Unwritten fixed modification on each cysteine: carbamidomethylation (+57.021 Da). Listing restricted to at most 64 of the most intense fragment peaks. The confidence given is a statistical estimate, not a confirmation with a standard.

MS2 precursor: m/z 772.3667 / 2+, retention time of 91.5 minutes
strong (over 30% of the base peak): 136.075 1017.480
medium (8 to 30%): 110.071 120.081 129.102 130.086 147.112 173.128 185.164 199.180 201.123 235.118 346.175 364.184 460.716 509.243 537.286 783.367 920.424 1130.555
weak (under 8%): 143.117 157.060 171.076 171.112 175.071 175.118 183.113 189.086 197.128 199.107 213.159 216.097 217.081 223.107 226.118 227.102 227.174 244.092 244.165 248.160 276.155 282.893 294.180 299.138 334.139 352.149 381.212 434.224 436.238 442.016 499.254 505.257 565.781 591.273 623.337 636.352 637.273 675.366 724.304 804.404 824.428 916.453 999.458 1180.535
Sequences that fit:
1. LSYYPHCLESFK [0.99]
Chemical formula: C72H102N16O20S
Theoretical neutral mass: 1542.7177 Da
Precursor mass error: +0.7 ppm
From protein: Glycine N-methyltransferase (GNMT, A0A671WPK4)
Location: 243-254
Neutral mass: 1542.719 Da
Fragment annotation:
136.08  Y immonium
1017.48  y(8)
346.18  b(3)-H2O
509.24  y(8)^2
129.10  y(1)-H2O
147.11  y(1)
201.12  b(2)
120.08  F immonium
130.09  y(1)-NH3
783.37  y(6)
235.12  internal-PH
173.13  a(2)
920.42  y(7)
364.18  b(3)
460.72  y(7)^2
110.07  H immonium
637.27  internal-PHCLE
217.08  internal-ES
294.18  y(2)
381.21  y(3)
724.30  internal-PHCLES
1180.54  y(9)
623.34  y(5)
183.11  b(2)-H2O
Further peaks fit a co-eluting peptide: TSYIYGIDNENNEEGLASAEK/3 at m/z 773.02, with b(2) 189.09, y(2) 276.16, b(3) 352.15, y(4) 434.22, y(5) 505.26, y(7) 675.37, y(8) 804.40

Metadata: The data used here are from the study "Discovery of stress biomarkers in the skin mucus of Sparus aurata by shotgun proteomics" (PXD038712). In terms of species, the sample is from Sparus aurata. Experimental condition: material: skin mucus; treatment: hypoxia. Proteins were proteolysed with trypsin. Data acquired on Q Exactive.